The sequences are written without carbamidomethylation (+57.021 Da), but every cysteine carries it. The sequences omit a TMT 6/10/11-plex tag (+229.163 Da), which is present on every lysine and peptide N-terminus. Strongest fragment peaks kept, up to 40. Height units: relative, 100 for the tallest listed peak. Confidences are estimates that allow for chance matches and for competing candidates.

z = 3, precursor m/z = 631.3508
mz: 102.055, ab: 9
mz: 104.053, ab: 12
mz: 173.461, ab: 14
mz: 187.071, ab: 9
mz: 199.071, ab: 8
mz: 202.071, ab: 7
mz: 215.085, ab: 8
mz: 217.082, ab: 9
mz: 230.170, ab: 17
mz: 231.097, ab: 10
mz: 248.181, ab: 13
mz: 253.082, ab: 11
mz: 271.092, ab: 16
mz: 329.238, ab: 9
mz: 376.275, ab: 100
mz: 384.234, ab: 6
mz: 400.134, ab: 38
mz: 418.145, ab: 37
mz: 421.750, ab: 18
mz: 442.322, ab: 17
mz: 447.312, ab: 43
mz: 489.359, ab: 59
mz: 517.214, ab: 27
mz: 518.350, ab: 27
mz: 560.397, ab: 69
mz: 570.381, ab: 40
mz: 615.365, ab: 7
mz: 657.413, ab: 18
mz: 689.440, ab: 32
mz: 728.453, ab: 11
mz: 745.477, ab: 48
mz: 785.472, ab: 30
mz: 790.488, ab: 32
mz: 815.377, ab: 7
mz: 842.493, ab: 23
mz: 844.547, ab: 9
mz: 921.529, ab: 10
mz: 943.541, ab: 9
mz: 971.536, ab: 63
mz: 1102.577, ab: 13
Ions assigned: {"376.28": "y_1 +K", "489.36": "y_2 +I", "560.40": "y_3 +A", "689.44": "y_4 +E", "790.49": "y_5 +T", "921.53": "y_6 +M", "329.24": "b_1 +V", "442.32": "b_2 +L", "570.38": "b_3 +Q", "657.41": "b_4 +S", "785.47": "b_5 +Q", "842.49": "b_6 +G", "971.54": "b_7 +E", "1102.58": "b_8 +M", "943.54": "a_7", "187.07": "int. GE", "231.10": "int. TE", "102.06": "imm E", "104.05": "imm M", "230.17": "intact tag"}
Sequence: VLQSQGEMTEAIK [high]
Modified residues: only the fixed ones | Calculated monoisotopic mass: 1891.0490 Da | Precursor mass error: -9.8 ppm | Bonds covered: 12 of 12 | Order taken from the database: none

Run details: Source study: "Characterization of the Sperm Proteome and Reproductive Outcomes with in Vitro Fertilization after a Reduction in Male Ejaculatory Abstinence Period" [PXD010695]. Sampled organism(s): Homo sapiens. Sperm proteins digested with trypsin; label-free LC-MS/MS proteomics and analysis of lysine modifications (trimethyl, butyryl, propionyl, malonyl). enzyme=trypsin. Data were collected with HCD fragmentation on Orbitrap Fusion.